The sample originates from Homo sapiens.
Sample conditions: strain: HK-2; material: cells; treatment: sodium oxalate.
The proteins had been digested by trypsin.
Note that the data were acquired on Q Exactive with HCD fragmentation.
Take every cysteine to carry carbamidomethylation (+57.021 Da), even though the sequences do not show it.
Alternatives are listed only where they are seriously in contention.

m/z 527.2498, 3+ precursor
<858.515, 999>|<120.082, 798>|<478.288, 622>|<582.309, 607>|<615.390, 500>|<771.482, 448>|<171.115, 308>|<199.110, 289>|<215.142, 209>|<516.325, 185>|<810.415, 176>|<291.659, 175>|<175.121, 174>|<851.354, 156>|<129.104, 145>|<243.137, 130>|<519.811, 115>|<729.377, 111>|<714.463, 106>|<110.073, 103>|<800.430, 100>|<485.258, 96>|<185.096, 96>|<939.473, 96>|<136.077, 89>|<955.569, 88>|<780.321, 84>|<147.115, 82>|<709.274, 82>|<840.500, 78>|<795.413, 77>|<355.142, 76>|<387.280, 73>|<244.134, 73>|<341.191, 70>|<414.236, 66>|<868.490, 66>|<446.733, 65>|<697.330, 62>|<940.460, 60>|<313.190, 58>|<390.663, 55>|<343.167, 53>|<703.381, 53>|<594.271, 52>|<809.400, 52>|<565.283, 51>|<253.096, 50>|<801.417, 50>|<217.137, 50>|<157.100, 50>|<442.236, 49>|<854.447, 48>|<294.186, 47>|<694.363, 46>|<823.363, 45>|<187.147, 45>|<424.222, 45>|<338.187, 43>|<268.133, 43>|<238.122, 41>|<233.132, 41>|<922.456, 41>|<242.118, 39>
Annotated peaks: imm. H 110.073 | imm. F 120.082 | imm. Y 136.077 | y1 175.121 | y4++ 291.659 | y2 338.187 | b6++ 355.142 | b7++ 390.663 | y3 485.258 | y4-NH3 565.283 | y4 582.309 | b6 709.274 | y5 729.377 | b7 780.321 | a8 823.363 | b8 851.354
Ranking: {"CPHANEAAFPFYR": "99%"}
Mods: only the fixed ones
Theoretical neutral mass: 1578.7038 Da
Species: Homo sapiens
Observed mass: 1578.728 Da
Cleavage: one end was not made by the enzyme